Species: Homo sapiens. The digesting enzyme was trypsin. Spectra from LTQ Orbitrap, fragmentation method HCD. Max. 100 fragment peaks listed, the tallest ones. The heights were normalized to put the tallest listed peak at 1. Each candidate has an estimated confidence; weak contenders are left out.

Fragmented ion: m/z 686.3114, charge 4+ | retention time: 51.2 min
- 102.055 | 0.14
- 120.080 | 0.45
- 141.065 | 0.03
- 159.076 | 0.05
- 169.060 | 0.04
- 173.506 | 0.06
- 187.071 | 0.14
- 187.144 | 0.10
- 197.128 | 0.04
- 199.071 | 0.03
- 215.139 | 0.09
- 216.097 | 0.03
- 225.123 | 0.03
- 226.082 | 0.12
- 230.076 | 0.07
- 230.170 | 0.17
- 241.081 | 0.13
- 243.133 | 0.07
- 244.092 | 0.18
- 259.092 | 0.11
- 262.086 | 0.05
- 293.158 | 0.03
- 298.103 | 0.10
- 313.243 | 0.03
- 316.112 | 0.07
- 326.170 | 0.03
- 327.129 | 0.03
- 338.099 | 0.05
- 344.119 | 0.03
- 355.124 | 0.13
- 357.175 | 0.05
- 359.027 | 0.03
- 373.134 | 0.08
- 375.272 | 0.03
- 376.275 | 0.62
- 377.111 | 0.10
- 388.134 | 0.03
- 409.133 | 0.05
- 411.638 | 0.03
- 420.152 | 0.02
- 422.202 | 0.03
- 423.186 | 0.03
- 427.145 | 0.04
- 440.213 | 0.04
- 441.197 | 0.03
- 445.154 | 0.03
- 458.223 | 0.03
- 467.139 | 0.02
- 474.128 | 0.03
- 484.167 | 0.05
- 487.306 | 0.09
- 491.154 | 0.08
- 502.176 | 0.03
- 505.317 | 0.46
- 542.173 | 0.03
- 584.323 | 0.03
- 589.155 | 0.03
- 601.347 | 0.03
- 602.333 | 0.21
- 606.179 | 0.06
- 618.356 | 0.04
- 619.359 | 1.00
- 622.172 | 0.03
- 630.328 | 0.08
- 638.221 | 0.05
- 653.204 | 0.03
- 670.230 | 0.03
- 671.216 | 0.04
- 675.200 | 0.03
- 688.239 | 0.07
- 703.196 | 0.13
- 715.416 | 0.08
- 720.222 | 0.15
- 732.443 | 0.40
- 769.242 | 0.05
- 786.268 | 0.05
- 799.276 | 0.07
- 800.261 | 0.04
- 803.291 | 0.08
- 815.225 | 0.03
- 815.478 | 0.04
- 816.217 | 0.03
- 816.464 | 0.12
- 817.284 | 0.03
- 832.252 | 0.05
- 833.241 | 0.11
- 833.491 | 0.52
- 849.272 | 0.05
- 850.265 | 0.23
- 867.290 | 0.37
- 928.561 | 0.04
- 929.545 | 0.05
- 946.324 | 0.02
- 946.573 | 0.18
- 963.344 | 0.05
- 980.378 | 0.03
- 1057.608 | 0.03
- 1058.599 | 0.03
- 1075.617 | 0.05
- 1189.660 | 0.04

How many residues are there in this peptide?
21 residues in total.

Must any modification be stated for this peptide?
Yes. Modification list: oxidation on M3 and a TMT 6/10/11-plex tag on K21.

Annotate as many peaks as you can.
* 376.275 = y1 +K[TMT6plex]
* 505.317 = y2 +E
* 619.359 = y3 +N
* 732.443 = y4 +L
* 833.491 = y5 +T
* 946.573 = y6 +L
* 1075.617 = y7 +E
* 1189.660 = y8 +N
* 230.076 = b2 +DN
* 377.111 = b3 +M[Oxidation]
* 491.154 = b4 +N
* 606.179 = b5 +D
* 720.222 = b6 +N
* 867.290 = b7 +F
* 980.378 = b8 +L
* 487.306 = y2-H2O
* 601.347 = y3-H2O
* 602.333 = y3-NH3
* 715.416 = y4-NH3
* 815.478 = y5-H2O
* 816.464 = y5-NH3
* 928.561 = y6-H2O
* 929.545 = y6-NH3
* 1057.608 = y7-H2O
* 1058.599 = y7-NH3
* 474.128 = b4-NH3
* 589.155 = b5-NH3
* 703.196 = b6-NH3
* 803.291 = b7-CH4SO
* 849.272 = b7-H2O
* 850.265 = b7-NH3
* 963.344 = b8-NH3
* 159.076 = int(EG-CO)
* 169.060 = int(EG-H2O)
* 187.071 = int(EG)
* 187.144 = int(LT-CO)
* 197.128 = int(LT-H2O)
* 215.139 = int(LT)
* 216.097 = int(EN-CO)
* 225.123 = int(LE-H2O)
* 226.082 = int(EN-H2O)
* 241.081 = int(EE-H2O)
* 243.133 = int(LE)
* 244.092 = int(EN)
* 259.092 = int(EE)
* 262.086 = int(NM[Oxidation])
* 298.103 = int(EGE-H2O)
* 316.112 = int(EGE)
* 344.119 = int(NDN)
* 355.124 = int(EEN-H2O)
* 357.175 = int(NEL)
* 373.134 = int(EEN)
* 388.134 = int(EEE)
* 445.154 = int(EGEE)
* 458.223 = int(NELT)
* 502.176 = int(EEEN)
* 102.055 = immonium E
* 120.080 = immonium F
* 230.170 = intact tag

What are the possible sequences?
1. DNM[Oxidation]NDNFLEGEEENELTLNEK[TMT6plex] (very high)

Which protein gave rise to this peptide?
Secretogranin-1 (CHGB, P05060), residues 540 to 560.

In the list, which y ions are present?
y1, y2, y3, y4, y5, y6, y7 and y8.

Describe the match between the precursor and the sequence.
The error is -0.4 ppm, given a calculated m/z of 686.3117.

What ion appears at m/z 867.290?
That peak, m/z 867.290, is b7: the first 7 residues (DNMNDNF), charge 1+.